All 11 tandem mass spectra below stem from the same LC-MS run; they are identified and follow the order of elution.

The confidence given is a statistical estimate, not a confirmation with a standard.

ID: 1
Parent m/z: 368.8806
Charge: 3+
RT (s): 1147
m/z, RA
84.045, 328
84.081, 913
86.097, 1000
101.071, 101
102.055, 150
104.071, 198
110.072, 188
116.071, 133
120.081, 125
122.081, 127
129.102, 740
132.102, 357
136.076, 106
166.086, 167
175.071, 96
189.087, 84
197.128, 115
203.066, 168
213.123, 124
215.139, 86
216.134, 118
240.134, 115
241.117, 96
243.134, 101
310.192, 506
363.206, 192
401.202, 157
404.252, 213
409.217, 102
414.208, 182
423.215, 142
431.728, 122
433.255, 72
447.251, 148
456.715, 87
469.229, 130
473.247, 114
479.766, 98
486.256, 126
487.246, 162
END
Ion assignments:
86.097 → imm. L/I
84.081 → imm. K-NH3
310.192 → y6++
132.102 → y1
84.045 → imm. E-H2O
404.252 → y4
363.206 → precursor-NH3+++
102.055 → imm. E
469.229 → b4-NH3
486.256 → b4
240.134 → b2-H2O
479.766 → y9-H2O++
241.117 → b2-NH3
Top candidate: KELDSKSKGL
Chance of being right: 90%
Protein's organism: Homo sapiens; Order not fixed by the main ion series: K1-D4, S5-K6, S7-G9

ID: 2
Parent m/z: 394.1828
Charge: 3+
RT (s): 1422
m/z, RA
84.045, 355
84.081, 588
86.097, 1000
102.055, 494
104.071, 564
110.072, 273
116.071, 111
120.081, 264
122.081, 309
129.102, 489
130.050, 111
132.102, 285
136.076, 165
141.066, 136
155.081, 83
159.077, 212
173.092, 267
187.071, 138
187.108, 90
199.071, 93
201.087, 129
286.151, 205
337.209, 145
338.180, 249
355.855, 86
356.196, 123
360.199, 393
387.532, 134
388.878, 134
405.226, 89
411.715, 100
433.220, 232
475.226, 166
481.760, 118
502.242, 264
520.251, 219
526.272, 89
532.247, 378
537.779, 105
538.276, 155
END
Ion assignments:
102.055 → imm. E
360.199 → y4
532.247 → y6
84.045 → imm. E-H2O
120.081 → imm. F
502.242 → b4-H2O
433.220 → b3
520.251 → b4
286.151 → b2
475.226 → y5
405.226 → a3
Top candidate: REFSEGDGRGA
Chance of being right: 99%
Protein's organism: Homo sapiens; Order not fixed by the main ion series: R1-E2, G8-A11

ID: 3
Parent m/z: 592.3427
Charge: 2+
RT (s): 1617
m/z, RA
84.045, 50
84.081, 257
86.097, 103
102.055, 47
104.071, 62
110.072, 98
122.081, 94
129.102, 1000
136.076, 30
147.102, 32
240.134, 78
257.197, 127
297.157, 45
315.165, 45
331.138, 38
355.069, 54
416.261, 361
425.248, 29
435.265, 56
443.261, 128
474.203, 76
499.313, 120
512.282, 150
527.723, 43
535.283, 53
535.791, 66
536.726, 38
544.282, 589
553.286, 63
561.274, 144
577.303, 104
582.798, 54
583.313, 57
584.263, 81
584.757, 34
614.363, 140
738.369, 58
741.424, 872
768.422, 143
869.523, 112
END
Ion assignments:
741.424 → y6
416.261 → y3
84.081 → imm. K-NH3
768.422 → b7
443.261 → b4
499.313 → y8++
869.523 → y7
86.097 → imm. L/I
435.265 → y7++
84.045 → imm. E-H2O
102.055 → imm. E
315.165 → b3
297.157 → b3-H2O
425.248 → b4-H2O
Top candidate: GEKKPIDQRL
Chance of being right: 90%
Protein's organism: Homo sapiens; Order not fixed by the main ion series: G1-E2, P5-D7, Q8-L10

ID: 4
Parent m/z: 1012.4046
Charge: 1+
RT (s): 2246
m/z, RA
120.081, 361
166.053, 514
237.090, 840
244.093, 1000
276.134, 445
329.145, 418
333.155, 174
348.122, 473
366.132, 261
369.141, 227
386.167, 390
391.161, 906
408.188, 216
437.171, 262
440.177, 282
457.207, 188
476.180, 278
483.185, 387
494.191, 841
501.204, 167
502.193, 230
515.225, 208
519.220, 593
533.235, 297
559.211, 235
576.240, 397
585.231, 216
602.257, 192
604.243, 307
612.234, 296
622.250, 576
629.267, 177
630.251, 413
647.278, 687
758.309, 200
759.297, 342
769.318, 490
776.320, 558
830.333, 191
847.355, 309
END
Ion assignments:
244.093 → b2
391.161 → b3
494.191 → y5
237.090 → y2
647.278 → b6
519.220 → b4
622.250 → y6
776.320 → b7
166.053 → y1
769.318 → y7
348.122 → y3-H2O
276.134 → int(FQ)
329.145 → int(GAEA)
630.251 → b6-NH3
576.240 → b5
386.167 → int(QGAE)
120.081 → imm. F
759.297 → b7-NH3
847.355 → b8
604.243 → y6-H2O
476.180 → y5-H2O
437.171 → y4
366.132 → y3
559.211 → b5-NH3
502.193 → b4-NH3
758.309 → b7-H2O
830.333 → b8-NH3
629.267 → b6-H2O
333.155 → int(FQG)
501.204 → b4-H2O
Top candidate: NEFQGAEAM(ox)
Chance of being right: 99%
Protein's organism: Homo sapiens; Order not fixed by the main ion series: N1-E2

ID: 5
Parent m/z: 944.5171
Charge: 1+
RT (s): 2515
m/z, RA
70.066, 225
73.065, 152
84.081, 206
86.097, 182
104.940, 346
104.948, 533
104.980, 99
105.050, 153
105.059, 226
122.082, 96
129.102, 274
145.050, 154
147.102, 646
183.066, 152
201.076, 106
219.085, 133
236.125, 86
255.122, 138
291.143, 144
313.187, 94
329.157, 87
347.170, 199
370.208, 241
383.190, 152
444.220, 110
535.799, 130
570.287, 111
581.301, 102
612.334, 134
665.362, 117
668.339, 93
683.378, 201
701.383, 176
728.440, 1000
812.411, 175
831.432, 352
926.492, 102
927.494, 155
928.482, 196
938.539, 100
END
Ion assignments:
728.440 → y6
370.208 → y3-H2O
86.097 → imm. L/I
927.494 → precursor-NH3
444.220 → b4
926.492 → precursor-H2O
668.339 → b6-NH3
Top candidate: SEARIQQL
Chance of being right: 90%
Protein's organism: Homo sapiens; Order not fixed by the main ion series: S1-E2, A3-R4, I5-L8

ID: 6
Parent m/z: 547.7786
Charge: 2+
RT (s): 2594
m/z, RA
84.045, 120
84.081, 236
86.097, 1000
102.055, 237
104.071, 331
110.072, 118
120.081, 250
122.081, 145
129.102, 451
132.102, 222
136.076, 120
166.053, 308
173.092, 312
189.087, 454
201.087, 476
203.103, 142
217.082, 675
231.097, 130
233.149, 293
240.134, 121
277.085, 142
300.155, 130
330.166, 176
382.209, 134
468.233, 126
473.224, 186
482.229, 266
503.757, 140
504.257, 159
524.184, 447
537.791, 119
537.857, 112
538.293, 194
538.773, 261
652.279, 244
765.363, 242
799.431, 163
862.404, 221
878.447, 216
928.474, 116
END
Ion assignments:
86.097 → imm. L/I
233.149 → y2
482.229 → b8++
538.773 → precursor-H2O++
102.055 → imm. E
132.102 → y1
862.404 → b7
473.224 → b8-H2O++
330.166 → y3-NH3
203.103 → a2
231.097 → b2
84.045 → imm. E-H2O
Top candidate: TEM(ox)LTRNTL
Chance of being right: 90%
Protein's organism: Homo sapiens; Order not fixed by the main ion series: T1-E2, M3-N7

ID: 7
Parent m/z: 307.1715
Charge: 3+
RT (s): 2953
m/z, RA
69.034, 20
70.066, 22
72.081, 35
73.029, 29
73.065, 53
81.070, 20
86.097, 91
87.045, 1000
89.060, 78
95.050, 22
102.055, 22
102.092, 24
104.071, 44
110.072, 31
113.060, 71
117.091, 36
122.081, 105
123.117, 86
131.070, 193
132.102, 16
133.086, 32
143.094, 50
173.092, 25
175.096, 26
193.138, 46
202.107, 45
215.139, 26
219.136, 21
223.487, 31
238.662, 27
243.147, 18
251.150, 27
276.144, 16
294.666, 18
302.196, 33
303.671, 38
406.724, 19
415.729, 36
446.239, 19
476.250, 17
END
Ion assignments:
86.097 → imm. L/I
303.671 → y5++
415.729 → y7-H2O++
110.072 → imm. H
173.092 → a2
102.055 → imm. E
219.136 → y2
294.666 → y5-H2O++
132.102 → y1
Top candidate: AEIHLHSL
Chance of being right: 90%
Protein's organism: Homo sapiens; Order not fixed by the main ion series: A1-I3, H4-H6

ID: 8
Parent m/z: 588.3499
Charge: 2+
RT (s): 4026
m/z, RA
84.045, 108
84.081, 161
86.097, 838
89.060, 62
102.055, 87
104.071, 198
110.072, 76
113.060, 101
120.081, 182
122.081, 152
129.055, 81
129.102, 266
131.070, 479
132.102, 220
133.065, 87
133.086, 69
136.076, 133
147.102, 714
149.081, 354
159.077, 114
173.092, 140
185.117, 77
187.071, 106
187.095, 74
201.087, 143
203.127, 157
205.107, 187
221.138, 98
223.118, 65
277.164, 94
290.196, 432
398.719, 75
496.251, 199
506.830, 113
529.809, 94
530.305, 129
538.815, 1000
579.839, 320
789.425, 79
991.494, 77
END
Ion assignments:
86.097 → imm. L/I
579.839 → precursor-NH3++
496.251 → b4-NH3
136.076 → imm. Y
84.045 → imm. E-H2O
529.809 → b8++
102.055 → imm. E
789.425 → b6
Top candidate: REINYILRV
Chance of being right: 90%
Protein's organism: Homo sapiens; Order not fixed by the main ion series: R1-I6, L7-R8

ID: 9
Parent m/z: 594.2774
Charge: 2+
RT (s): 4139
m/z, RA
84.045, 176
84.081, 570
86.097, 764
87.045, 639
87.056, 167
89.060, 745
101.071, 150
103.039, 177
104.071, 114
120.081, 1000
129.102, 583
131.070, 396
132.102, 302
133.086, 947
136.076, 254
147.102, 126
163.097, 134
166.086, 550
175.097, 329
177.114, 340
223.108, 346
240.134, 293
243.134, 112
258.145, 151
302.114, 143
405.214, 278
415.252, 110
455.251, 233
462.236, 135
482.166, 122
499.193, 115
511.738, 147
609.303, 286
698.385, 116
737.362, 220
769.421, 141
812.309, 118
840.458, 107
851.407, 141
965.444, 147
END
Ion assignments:
120.081 → imm. F
84.081 → imm. K-NH3
166.086 → y1
223.108 → y2
240.134 → b2-H2O
609.303 → b5
405.214 → b3
737.362 → b6
84.045 → imm. E-H2O
87.056 → imm. N
258.145 → b2
101.071 → imm. Q
965.444 → b8
511.738 → b9++
851.407 → b7
462.236 → b4
Top candidate: KEFGFQNNGF
Chance of being right: 99%
Protein's organism: Homo sapiens; Order not fixed by the main ion series: K1-E2

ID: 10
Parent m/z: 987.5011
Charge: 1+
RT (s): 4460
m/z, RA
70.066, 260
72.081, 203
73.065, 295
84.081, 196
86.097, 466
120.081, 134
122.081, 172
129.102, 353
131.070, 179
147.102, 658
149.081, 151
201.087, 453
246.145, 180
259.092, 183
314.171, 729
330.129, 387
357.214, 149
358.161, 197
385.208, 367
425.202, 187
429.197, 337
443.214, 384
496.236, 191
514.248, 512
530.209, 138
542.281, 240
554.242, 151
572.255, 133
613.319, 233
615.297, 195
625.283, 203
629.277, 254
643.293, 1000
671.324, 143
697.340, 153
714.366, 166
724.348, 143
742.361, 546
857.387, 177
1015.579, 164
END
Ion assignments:
643.293 → b6
314.171 → b3
742.361 → b7
514.248 → b5
86.097 → imm. L/I
201.087 → b2
330.129 → int(AEE)
443.214 → int(ELAE)
385.208 → b4
429.197 → int(AEEV)
72.081 → imm. V
625.283 → b6-H2O
358.161 → int(EEV)
615.297 → a6
496.236 → b5-H2O
259.092 → int(EE)
246.145 → y2
714.366 → a7
357.214 → a4
724.348 → b7-H2O
Top candidate: AELAEEVNL
Chance of being right: 99%
Protein's organism: Homo sapiens; Order not fixed by the main ion series: A1-E2, N8-L9

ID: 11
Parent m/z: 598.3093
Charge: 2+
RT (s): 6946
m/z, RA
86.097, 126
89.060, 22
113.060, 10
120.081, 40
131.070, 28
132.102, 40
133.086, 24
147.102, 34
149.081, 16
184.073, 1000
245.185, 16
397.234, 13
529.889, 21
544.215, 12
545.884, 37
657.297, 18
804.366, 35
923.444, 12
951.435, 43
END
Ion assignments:
86.097 → imm. L/I
951.435 → b7
132.102 → y1
120.081 → imm. F
804.366 → b6
657.297 → b5
245.185 → y2
923.444 → a7
544.215 → b4
Top candidate: NEYHLFFLL
Chance of being right: 99%
Protein's organism: Homo sapiens; Order not fixed by the main ion series: N1-H4

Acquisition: Origin (species): Homo sapiens. Conditions of this sample: strain: HMy2.C1R transfected with HLA-B*40:02; material: B lymphoblastoid cells; extract: HLA class I-bound peptides (W6/32 immunoaffinity, acid elution). A protease was not used on the sample before the peptides were measured. Data were collected with HCD fragmentation on Q Exactive.